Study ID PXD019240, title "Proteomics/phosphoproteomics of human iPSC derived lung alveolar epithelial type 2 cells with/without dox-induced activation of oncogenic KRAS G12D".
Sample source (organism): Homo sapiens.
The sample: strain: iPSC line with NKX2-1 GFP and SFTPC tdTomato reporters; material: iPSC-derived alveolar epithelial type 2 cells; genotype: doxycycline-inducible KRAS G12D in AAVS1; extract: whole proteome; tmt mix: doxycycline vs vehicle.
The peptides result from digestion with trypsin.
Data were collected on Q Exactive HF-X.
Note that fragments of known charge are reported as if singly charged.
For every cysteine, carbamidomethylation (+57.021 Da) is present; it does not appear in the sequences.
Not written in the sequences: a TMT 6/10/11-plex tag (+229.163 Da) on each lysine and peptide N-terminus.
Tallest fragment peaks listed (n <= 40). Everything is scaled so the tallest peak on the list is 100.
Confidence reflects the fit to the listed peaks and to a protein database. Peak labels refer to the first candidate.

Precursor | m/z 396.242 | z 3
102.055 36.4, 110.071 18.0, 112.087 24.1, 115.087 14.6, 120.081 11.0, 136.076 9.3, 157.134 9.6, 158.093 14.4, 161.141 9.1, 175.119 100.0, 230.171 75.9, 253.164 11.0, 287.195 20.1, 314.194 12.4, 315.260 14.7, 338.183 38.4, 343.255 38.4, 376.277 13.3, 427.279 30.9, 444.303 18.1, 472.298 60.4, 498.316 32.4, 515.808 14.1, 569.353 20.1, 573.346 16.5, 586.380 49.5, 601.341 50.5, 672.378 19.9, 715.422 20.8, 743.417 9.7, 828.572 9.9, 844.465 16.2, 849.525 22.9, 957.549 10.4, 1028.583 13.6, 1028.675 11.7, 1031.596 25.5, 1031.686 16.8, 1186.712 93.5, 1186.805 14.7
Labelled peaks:
102.055	imm. E
112.087	imm. R-NH3
158.093	y(1)-NH3
175.119	y(1)
230.171	cleaved tag
314.194	y(2)-NH3
315.260	a(1)
343.255	b(1)
427.279	y(3)-NH3
444.303	y(3)
472.298	b(2)
498.316	y(4)-NH3
569.353	y(5)-NH3
573.346	a(3)
586.380	y(5)
601.341	b(3)
672.378	b(4)
715.422	y(6)
743.417	b(5)
844.465	y(7)
1186.712	precursor
Call: LEEAALRR
Estimated confidence: 99%
Modifications: only the fixed ones
Theoretical neutral mass: 1185.7033 Da
Intensity explained: 72%
Backbone bonds with an ion: 6 of 7
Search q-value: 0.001
Order not shown by the fragments: L6-R7